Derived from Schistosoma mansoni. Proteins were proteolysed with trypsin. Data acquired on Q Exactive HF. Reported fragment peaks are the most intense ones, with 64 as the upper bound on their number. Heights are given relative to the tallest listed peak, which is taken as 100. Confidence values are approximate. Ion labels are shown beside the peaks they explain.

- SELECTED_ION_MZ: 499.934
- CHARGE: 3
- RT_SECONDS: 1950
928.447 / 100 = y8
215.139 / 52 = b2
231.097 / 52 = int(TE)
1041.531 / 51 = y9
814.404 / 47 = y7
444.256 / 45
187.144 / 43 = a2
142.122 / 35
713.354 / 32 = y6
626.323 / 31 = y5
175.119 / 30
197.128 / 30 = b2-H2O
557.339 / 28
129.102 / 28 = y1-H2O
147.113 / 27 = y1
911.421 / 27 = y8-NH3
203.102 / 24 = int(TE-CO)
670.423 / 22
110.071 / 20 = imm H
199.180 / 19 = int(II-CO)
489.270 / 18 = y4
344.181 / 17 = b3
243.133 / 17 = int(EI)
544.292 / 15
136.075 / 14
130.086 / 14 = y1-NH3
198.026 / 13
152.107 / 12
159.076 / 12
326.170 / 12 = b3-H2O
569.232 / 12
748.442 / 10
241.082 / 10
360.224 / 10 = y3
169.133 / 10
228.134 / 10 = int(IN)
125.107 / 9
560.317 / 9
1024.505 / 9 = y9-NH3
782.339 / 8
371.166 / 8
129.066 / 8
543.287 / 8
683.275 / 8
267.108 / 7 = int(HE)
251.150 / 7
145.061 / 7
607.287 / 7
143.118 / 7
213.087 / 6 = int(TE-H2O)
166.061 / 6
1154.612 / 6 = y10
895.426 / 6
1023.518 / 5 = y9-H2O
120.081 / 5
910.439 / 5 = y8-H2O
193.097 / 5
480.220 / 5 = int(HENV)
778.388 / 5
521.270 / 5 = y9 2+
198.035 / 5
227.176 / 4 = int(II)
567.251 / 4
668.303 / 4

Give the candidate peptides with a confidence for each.
LTEIINTSHENVK
Reliability: 99%

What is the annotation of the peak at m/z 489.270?
The ion at m/z 489.270 is y4, corresponding to the last 4 residues (ENVK), charge 1+.

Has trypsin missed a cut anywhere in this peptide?
The peptide contains none.